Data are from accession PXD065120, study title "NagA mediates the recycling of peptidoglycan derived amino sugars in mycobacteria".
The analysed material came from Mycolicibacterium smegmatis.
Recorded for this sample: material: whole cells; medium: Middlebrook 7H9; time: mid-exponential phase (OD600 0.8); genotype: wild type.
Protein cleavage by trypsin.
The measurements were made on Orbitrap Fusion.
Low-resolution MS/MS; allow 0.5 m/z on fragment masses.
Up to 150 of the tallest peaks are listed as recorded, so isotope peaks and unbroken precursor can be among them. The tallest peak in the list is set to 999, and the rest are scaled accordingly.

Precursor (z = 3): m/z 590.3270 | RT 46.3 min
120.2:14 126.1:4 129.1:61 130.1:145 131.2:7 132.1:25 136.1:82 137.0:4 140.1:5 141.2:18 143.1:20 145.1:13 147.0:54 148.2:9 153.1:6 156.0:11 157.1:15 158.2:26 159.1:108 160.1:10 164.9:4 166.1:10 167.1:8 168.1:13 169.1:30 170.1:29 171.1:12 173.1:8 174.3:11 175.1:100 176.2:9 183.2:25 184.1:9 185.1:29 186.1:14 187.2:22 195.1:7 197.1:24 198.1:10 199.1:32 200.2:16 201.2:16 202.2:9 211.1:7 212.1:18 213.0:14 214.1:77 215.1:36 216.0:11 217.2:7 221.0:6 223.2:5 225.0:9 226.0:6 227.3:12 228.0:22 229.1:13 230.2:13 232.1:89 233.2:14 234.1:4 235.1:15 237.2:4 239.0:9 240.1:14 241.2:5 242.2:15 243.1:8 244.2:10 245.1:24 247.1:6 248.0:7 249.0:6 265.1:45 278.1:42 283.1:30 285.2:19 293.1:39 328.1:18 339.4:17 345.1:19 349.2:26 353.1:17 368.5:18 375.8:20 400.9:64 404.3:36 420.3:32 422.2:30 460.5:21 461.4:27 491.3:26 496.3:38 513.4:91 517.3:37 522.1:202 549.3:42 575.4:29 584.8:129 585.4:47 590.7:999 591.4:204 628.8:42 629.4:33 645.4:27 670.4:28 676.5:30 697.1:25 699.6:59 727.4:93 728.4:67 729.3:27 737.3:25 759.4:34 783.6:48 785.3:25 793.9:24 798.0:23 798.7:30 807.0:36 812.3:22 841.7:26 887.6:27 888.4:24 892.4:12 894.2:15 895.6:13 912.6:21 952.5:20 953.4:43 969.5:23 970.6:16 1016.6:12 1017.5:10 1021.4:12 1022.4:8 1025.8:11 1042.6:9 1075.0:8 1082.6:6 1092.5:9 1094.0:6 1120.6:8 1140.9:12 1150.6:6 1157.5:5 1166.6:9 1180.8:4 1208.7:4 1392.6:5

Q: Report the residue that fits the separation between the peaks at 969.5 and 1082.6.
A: The gap is 113.1, which matches leucine or isoleucine (L/I), residue mass 113.1.

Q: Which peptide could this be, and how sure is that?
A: RAVADVDLELIRNER
Probability correct: 99%
Lower-ranked matches: none

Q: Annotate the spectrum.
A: 129.1 (a_1); 157.1 (y_1-H2O); 158.2 (y_1-NH3); 175.1 (y_1); 211.1 (b_2-NH3); 228.0 (b_2); 400.9 (y_6 2+); 496.3 (b_5-NH3); 513.4 (b_5); 522.1 (y_8 2+); 584.8 (parent-H2O 3+); 628.8 (y_10 2+); 670.4 (y_5-NH3); 676.5 (b_12 2+); 727.4 (b_7); 807.0 (y_14 2+); 969.5 (b_9); 970.6 (b_9 iso1); 1042.6 (y_8); 1082.6 (b_10); 1157.5 (y_9)

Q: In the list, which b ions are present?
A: b2, b5, b7, b9, b10 and b12.